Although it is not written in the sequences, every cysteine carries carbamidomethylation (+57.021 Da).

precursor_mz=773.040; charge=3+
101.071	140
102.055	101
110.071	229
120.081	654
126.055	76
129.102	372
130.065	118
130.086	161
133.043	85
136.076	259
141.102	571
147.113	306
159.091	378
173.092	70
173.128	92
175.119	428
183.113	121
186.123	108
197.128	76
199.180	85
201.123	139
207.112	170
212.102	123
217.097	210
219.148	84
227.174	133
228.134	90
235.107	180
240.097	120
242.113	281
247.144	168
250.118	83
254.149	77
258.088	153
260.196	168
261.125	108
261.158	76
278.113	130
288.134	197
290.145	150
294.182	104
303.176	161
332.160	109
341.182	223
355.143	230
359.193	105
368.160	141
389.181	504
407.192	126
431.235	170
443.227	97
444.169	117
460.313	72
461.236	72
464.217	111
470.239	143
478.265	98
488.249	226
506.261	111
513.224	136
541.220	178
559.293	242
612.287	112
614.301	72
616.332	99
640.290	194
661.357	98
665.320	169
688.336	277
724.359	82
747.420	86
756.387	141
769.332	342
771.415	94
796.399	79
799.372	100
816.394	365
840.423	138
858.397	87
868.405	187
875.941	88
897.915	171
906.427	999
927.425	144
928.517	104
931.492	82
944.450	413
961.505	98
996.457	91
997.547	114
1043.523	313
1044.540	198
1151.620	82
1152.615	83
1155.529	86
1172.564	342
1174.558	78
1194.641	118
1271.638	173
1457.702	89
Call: FSATVPPCWVEVQQEQQQR
Conf.: very strong
PTMs: only the fixed ones | Intensity explained: 56% | Bond coverage: 14 of 18 | Protein match: Dual E2 ubiquitin-conjugating enzyme/E3 ubiquitin-protein ligase BIRC6 (BIRC6, Q9NR09) | Taxon: Homo sapiens | Residues whose order the peaks leave open: F1-S2, A3-T4, P6-C8
Fragment assignments: 101.071: Q immonium, 102.055: E immonium, 120.081: F immonium, 133.043: C(cam) immonium, 159.091: W immonium, 173.092: int AT, 173.128: int TV-CO, 175.119: y1, 183.113: int TV-H2O, 197.128: int VP, 201.123: int TV, 207.112: a2, 217.097: b2-H2O, 228.134: int VQ, 235.107: b2, 258.088: int PC, 288.134: b3-H2O, 294.182: int VPP, 303.176: y2, 355.143: int PPC, 359.193: int SATV, 389.181: b4-H2O, 407.192: b4, 431.235: y3, 444.169: int PCW, 464.217: y7-NH3++, 478.265: a5, 488.249: b5-H2O, 506.261: b5, 541.220: int PPCW, 559.293: y4, 640.290: int PPCWV, 688.336: y5, 769.332: int PPCWVE, 799.372: y6-NH3, 816.394: y6, 897.915: y14-NH3++, 906.427: y14++, 927.425: y7-NH3, 944.450: y7, 1043.523: y8, 1155.529: y9-NH3, 1172.564: y9, 1271.638: y10, 1457.702: y11

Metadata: The sample was prepared from Homo sapiens. Conditions of this sample: run type: fraction series; strain: HCCLM3; material: cells; health: hepatocellular carcinoma; method: Q Exactive, data-dependent LC-MS/MS. Fragmented using HCD.